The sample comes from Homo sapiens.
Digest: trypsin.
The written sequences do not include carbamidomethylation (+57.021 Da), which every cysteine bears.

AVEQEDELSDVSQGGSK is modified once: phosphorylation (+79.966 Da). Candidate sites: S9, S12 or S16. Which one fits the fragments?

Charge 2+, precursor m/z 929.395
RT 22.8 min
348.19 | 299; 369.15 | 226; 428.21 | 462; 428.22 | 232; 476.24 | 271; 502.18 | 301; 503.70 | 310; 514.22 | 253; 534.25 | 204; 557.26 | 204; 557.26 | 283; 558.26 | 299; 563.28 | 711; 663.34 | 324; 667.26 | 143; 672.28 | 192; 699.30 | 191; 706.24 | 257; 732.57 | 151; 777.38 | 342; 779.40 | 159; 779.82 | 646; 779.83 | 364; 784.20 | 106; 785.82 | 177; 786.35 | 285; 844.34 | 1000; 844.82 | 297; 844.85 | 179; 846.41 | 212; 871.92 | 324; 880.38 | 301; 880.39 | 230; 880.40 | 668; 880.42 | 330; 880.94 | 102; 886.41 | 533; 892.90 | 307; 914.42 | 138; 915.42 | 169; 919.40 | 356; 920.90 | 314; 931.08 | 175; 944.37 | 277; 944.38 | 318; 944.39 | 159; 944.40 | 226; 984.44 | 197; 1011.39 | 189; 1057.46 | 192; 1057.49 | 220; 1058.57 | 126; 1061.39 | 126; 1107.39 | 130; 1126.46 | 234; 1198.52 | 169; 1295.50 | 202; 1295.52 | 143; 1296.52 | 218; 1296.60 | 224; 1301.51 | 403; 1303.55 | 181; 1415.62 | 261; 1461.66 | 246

Site: S9. Peptide: AVEQEDELS(ph)DVSQGGSK. The ions y(6) at 563.28, y(8) at 777.38 and b(11) at 1295.50 fit S9 and not S12. On the basis of y(4) at 348.19, y(6) at 563.28 and y(8) at 777.38, the site that fits is S9, not S16.

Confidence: near certain, 99%
What each peak is: y(15)^2+ (844.34), y(6) (563.28), prec-H3PO4^2+ (880.40), y(14)^2+ (779.82), a(8) (886.41), b(4) (428.21), y(12) (1301.51), y(8) (777.38), y(9) (944.38), internal-EQED (502.18), y(4) (348.19), y(5) (476.24), b(11) M+1 (1296.52), y(9)-H3PO4 (846.41), b(5) (557.26), b(11) (1295.50), b(6) (672.28), y(10) (1057.46), b(8) (914.42)